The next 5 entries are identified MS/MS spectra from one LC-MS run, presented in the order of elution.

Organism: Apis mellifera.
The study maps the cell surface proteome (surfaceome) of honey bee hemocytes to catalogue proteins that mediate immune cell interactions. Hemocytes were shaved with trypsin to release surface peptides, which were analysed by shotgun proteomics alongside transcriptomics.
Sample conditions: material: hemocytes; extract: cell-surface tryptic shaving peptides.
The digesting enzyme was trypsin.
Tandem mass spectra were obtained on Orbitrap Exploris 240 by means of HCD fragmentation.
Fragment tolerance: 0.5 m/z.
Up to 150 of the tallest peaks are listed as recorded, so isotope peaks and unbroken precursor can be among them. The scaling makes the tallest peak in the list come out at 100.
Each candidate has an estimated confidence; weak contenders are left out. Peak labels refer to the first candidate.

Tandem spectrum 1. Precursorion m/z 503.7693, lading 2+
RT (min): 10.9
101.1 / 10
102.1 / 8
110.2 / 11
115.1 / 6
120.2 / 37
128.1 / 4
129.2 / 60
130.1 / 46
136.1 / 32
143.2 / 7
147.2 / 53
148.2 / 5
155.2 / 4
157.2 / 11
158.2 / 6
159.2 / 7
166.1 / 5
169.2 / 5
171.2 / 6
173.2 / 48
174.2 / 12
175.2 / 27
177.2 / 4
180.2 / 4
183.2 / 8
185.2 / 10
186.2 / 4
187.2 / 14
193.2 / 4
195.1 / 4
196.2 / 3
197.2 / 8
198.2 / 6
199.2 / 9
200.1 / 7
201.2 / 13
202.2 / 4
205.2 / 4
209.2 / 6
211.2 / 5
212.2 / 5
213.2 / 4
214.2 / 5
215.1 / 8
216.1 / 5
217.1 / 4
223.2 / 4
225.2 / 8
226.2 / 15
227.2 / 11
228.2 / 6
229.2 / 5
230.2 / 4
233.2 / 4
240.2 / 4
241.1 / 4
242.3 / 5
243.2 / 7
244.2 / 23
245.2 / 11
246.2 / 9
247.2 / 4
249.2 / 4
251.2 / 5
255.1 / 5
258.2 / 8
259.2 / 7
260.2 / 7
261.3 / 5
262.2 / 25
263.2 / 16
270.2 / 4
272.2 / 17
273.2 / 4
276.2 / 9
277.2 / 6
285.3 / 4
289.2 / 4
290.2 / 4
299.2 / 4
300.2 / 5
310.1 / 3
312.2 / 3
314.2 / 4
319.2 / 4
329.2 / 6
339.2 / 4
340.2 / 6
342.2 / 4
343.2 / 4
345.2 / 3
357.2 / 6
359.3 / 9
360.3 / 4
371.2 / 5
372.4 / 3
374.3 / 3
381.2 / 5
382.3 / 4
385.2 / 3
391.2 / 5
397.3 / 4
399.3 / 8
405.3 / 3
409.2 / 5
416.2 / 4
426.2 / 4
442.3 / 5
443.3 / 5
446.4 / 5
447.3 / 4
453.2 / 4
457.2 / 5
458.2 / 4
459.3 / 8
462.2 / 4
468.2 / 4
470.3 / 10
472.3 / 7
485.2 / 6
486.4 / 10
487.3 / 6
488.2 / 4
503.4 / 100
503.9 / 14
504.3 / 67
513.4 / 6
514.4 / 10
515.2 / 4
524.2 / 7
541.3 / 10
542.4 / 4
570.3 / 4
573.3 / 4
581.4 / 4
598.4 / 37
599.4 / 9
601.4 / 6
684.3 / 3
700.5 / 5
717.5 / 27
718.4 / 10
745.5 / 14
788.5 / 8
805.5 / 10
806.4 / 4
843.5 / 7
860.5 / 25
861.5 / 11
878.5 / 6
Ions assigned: y1 +K at 147.2 | y2 +D at 262.2 | y3 +F at 409.2 | b2 +RL at 270.2 | b3 +E at 399.3 | b4 +A at 470.3 | b5 +A at 541.3 | b6 +G at 598.4 | b7 +F at 745.5 | b8 +D at 860.5 | y2-H2O at 244.2 | b3-H2O at 381.2 | b6-NH3 at 581.4 | b8-NH3 at 843.5 | a1 at 129.2 | a2 at 242.3 | a3 at 371.2 | imm F at 120.2 | b5 M+1 at 542.4 | b6 M+1 at 599.4 | b8 M+1 at 861.5
Putative IDs:
1. RLEAAGFDK [85%]
2. anything else [15%]
Modifications: none | Elemental formula: C44H71N13O14 | Calculated mass: 1005.5243 Da | Matched intensity: 25% | Protein's organism: Apis mellifera

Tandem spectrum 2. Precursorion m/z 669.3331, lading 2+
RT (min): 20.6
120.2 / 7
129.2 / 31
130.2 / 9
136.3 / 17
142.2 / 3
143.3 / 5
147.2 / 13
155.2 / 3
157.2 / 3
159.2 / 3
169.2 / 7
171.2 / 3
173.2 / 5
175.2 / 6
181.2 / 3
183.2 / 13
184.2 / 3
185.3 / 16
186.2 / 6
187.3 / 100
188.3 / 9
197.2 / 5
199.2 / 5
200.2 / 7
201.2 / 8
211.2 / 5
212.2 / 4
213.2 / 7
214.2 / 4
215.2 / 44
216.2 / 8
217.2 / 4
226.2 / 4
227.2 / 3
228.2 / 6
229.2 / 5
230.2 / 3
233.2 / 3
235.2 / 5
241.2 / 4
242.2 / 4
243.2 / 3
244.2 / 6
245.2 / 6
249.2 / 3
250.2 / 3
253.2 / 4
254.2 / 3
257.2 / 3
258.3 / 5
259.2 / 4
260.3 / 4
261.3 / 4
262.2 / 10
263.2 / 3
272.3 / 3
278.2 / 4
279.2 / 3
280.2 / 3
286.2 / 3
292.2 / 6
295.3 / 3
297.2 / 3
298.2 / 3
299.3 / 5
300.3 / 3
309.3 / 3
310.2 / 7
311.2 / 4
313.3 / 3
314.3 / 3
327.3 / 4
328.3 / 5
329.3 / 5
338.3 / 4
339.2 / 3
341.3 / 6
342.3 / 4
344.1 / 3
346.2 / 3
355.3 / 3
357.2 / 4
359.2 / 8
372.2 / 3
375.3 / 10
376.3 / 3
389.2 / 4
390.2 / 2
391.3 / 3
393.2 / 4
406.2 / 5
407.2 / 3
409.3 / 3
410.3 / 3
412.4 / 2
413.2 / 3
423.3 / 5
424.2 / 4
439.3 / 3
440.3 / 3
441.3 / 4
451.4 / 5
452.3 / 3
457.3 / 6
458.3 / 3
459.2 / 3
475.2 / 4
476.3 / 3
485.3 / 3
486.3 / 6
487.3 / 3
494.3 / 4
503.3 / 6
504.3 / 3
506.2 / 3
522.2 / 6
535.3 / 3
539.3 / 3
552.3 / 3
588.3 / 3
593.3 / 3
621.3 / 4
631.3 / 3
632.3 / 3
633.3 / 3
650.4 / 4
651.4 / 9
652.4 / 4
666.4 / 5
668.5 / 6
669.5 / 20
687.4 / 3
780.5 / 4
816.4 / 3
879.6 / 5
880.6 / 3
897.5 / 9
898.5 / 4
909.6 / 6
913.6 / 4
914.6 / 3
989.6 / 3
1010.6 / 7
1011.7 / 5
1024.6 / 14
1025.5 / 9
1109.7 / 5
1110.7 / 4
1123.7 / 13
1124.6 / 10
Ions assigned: y1 +K at 147.2 | y2 +D at 262.2 | y3 +L at 375.3 | y4 +Q at 503.3 | y5 +Y at 666.4 | y6 +N at 780.5 | y7 +E at 909.6 | y8 +D at 1024.6 | y9 +V at 1123.7 | b2 +TL at 215.2 | b3 +V at 314.3 | y1-H2O at 129.2 | y2-H2O at 244.2 | y4-H2O at 485.3 | b2-H2O at 197.2 | a2 at 187.3 | imm Y at 136.3 | y3 M+1 at 376.3 | y4 M+1 at 504.3 | y8 M+1 at 1025.5 | y9 M+1 at 1124.6
Putative IDs:
1. TLVDENYQLDK [99%]
Modifications: none | Elemental formula: C58H92N14O22 | Calculated mass: 1336.6511 Da | Matched intensity: 35% | Protein's organism: Apis mellifera

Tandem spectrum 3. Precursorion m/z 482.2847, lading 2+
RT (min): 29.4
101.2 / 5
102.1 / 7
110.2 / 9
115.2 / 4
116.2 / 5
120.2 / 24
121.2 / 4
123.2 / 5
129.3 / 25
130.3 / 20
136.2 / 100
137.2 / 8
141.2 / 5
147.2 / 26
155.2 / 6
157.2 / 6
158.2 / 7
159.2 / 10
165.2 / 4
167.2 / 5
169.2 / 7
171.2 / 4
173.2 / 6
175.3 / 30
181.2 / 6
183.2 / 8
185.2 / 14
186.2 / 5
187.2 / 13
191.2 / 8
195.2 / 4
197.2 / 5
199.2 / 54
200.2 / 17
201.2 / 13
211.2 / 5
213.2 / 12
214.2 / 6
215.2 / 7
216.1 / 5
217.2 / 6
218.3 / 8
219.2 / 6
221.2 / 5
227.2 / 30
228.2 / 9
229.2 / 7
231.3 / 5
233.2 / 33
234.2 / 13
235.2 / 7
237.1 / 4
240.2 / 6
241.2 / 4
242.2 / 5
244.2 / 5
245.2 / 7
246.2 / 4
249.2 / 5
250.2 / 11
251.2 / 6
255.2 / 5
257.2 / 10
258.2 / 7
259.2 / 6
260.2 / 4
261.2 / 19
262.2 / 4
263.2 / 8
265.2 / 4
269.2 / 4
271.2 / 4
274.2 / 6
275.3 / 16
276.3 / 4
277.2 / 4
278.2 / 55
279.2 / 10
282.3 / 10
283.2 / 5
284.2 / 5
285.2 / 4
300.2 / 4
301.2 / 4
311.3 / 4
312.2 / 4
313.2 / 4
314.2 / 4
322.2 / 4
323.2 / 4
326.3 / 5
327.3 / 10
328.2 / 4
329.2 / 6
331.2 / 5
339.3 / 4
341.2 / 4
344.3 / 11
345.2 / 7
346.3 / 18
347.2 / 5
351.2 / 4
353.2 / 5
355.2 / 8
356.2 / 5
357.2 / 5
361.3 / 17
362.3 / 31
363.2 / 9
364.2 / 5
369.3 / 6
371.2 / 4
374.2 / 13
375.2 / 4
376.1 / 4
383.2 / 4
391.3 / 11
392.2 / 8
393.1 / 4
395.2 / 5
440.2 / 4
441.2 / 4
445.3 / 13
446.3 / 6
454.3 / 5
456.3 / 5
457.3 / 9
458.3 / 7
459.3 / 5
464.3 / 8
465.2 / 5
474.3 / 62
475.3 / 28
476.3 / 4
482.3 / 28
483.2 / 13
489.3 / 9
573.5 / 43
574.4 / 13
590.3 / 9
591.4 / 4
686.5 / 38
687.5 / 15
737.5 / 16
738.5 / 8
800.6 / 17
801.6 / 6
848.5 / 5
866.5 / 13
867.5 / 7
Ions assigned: y1 +R at 175.3 | y2 +V at 274.2 | y3 +S at 361.3 | y4 +L at 474.3 | y5 +V at 573.5 | y6 +L at 686.5 | y7 +N at 800.6 | b2 +YN at 278.2 | b3 +L at 391.3 | y1-H2O at 157.2 | y1-NH3 at 158.2 | y2-NH3 at 257.2 | y4-H2O at 456.3 | y4-NH3 at 457.3 | b2-NH3 at 261.2 | b3-NH3 at 374.2 | a2 at 250.2 | b3-NH3 M+1 at 375.2 | y5 M+1 at 574.4 | y6 M+1 at 687.5 | y7 M+1 at 801.6
Putative IDs:
1. YNLVLSVR [99%]
Modifications: none | Elemental formula: C44H74N12O12 | Calculated mass: 962.5549 Da | Matched intensity: 25% | Protein's organism: Apis mellifera

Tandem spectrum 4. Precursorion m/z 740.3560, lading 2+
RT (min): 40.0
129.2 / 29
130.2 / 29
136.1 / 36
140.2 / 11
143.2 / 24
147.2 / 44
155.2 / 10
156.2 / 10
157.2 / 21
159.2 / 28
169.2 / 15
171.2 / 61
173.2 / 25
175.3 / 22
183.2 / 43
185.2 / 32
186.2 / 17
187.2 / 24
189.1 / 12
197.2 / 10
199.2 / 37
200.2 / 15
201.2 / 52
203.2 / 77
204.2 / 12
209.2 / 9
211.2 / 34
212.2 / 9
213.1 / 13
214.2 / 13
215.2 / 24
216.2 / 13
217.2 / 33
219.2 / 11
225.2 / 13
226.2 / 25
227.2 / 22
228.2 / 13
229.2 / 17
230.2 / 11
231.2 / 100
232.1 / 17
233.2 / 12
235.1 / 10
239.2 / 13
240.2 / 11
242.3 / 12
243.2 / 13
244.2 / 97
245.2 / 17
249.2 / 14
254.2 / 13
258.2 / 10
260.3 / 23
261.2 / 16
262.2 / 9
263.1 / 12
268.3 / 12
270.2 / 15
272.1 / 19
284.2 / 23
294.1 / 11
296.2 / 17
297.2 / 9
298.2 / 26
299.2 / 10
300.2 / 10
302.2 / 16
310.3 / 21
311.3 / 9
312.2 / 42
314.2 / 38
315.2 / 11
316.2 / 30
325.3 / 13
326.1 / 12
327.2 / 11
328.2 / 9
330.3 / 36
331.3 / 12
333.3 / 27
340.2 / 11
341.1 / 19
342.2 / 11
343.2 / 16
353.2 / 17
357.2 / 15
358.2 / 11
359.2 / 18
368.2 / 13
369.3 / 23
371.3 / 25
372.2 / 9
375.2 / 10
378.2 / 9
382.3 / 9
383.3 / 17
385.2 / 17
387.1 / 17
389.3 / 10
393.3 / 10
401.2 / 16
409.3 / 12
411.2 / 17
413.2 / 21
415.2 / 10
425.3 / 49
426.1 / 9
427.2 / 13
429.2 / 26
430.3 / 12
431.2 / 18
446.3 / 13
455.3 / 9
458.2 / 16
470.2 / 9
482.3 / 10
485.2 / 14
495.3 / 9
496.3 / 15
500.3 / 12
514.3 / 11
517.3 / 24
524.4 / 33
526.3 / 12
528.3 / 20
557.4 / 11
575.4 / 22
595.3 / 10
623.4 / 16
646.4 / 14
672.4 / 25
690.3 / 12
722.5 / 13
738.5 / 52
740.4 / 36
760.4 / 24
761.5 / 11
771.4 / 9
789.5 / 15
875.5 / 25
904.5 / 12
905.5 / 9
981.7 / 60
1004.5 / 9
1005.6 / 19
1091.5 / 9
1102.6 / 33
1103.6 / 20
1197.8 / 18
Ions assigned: y1 +K at 147.2 | y2 +L at 260.3 | y3 +E at 389.3 | y4 +W at 575.4 | y5 +D at 690.3 | y6 +V at 789.5 | y7 +D at 904.5 | y8 +T at 1005.6 | y9 +P at 1102.6 | b2 +TE at 231.2 | b3 +F at 378.2 | b9 at 1091.5 | y1-H2O at 129.2 | y2-H2O at 242.3 | b2-H2O at 213.1 | a2 at 203.2 | imm W at 159.2 | y9 M+1 at 1103.6
Putative IDs:
1. TEFPTDVDWELK [90%]
Modifications: none | Elemental formula: C68H98N14O23 | Calculated mass: 1478.6929 Da | Matched intensity: 16% | Protein's organism: Apis mellifera

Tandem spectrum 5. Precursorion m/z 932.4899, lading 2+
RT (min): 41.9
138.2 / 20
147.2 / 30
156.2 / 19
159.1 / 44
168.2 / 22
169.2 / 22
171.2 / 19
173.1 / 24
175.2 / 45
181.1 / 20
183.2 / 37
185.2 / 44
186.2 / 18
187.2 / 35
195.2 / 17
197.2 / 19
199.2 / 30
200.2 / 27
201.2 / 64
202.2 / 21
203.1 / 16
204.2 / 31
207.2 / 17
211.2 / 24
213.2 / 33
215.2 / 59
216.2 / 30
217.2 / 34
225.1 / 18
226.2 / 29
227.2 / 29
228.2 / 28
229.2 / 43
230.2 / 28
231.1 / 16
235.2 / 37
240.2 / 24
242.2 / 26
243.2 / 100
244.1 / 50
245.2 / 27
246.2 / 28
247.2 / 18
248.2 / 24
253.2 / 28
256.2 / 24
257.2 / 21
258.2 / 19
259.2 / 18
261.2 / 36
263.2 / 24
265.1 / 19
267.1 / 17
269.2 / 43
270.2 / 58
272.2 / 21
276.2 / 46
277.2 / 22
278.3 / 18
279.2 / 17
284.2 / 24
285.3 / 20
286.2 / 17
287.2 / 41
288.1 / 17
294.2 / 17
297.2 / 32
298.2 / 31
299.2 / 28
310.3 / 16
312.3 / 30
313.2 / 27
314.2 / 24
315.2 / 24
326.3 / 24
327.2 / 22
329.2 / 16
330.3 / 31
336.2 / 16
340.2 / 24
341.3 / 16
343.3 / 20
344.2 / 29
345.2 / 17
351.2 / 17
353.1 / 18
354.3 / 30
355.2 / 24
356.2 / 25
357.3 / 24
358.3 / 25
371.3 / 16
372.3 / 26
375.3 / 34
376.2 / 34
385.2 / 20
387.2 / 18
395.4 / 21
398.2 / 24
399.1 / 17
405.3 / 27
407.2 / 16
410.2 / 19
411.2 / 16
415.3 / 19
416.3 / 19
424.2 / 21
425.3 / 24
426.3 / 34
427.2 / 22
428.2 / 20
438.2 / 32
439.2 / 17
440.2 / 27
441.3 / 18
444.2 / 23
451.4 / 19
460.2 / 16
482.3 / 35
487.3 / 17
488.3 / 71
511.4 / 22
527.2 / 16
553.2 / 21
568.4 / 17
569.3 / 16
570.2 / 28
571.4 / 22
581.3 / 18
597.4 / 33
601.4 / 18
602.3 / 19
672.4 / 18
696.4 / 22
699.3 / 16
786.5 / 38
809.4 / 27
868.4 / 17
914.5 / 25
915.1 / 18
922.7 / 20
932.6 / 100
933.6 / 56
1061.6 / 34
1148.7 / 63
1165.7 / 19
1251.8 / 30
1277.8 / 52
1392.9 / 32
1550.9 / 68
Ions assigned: y1 +K at 147.2 | y2 +T at 248.2 | y3 +F at 395.4 | y4 +S at 482.3 | y5 +D at 597.4 | y6 +V at 696.4 | y7 +L at 809.4 | y8 +I at 922.7 | y10 +NE at 1165.7 | b2 +IE at 243.2 | b3 +I at 356.2 | b6 +SQQ at 699.3 | b2-H2O at 225.1 | b4-H2O at 425.3 | b5-H2O at 553.2 | a2 at 215.2 | a4 at 415.3
Putative IDs:
1. IEISQQNEILVDSFTK [90%]
Modifications: none | Elemental formula: C82H134N20O29 | Calculated mass: 1862.9626 Da | Matched intensity: 12% | Protein's organism: Apis mellifera